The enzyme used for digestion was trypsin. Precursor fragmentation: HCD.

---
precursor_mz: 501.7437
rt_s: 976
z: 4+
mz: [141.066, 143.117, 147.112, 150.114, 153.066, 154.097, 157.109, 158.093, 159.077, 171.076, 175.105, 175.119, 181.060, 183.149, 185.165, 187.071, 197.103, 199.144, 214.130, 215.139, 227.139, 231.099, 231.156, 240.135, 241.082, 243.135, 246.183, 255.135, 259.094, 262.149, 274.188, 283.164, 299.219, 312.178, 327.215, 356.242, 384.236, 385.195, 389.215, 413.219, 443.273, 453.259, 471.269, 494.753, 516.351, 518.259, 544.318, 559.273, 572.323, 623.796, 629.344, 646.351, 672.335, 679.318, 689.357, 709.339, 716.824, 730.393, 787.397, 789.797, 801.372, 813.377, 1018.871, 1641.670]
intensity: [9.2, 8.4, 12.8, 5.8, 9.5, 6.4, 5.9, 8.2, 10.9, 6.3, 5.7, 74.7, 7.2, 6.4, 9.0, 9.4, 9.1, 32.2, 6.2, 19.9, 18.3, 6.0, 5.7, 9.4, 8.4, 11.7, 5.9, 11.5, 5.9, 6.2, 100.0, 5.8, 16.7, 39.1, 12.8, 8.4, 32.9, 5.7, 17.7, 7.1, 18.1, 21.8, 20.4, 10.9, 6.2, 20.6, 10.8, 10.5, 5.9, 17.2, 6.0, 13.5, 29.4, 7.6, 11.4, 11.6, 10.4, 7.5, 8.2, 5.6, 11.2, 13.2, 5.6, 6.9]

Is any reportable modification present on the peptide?
None.

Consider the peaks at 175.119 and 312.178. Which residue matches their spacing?
With a residue mass of 137.059, histidine (H) matches the gap of 137.059.

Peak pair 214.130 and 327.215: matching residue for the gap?
Peak-to-peak difference 113.085; matches leucine or isoleucine (L/I), residue mass 113.084.

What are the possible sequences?
RGIGSTGEEEYVREEHR - 0.99

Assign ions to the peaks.
175.119 → y(1)
312.178 → y(2)
384.236 → b(4)
453.259 → b(5)-H2O
471.269 → b(5)
443.273 → a(5)
623.796 → y(9)++
299.219 → a(3)
327.215 → b(3)
709.339 → y(5)-NH3
494.753 → y(7)++
559.273 → y(8)++
716.824 → y(11)++
197.103 → b(2)-NH3
356.242 → a(4)
158.093 → y(1)-NH3
679.318 → y(10)-H2O++
413.219 → y(6)++
214.130 → b(2)
629.344 → b(7)
157.109 → y(1)-H2O